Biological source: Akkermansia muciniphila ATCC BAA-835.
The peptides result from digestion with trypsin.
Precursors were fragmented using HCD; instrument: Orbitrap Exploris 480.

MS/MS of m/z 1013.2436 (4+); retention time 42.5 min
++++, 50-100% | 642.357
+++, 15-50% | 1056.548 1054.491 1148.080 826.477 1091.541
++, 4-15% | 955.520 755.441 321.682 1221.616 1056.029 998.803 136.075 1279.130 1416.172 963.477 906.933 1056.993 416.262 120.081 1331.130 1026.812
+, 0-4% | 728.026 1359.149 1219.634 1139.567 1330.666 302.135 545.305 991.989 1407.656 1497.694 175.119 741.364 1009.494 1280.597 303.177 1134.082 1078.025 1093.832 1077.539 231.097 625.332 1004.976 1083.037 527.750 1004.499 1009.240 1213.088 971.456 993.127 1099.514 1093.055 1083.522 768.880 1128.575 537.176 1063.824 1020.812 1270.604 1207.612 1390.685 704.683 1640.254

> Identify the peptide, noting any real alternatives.
QRVENNPTDPQTRFELGQALFDCGNYTEAIPELQR
How sure: very likely
Next best: n/a

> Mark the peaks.
642.36,y5
1054.49,b9
1148.08,b20^2+
826.48,y7
1091.54,b19^2+
955.52,y8
755.44,y6
321.68,y5^2+
1221.62,b21^2+
998.80,b26^3+
136.08,immonium Y
1279.13,b22^2+
1416.17,b25^2+
963.48,b16^2+
906.93,b15^2+
416.26,y3
120.08,immonium F
728.03,b19^3+
1359.15,b24^2+
1219.63,y10
1139.57,b20-NH3^2+
302.14,internal-TEA
545.31,y4
991.99,b17^2+
1407.66,b25-NH3^2+
1497.69,b26^2+
175.12,y1
741.36,b6
303.18,y2
231.10,internal-TE
625.33,y5-NH3
527.75,b9^2+
1213.09,b21-NH3^2+
768.88,b13^2+
1270.60,b22-NH3^2+
1390.69,y12

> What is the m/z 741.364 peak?
m/z 741.364 represents b6, namely the first 6 residues (QRVENN), charge 1+.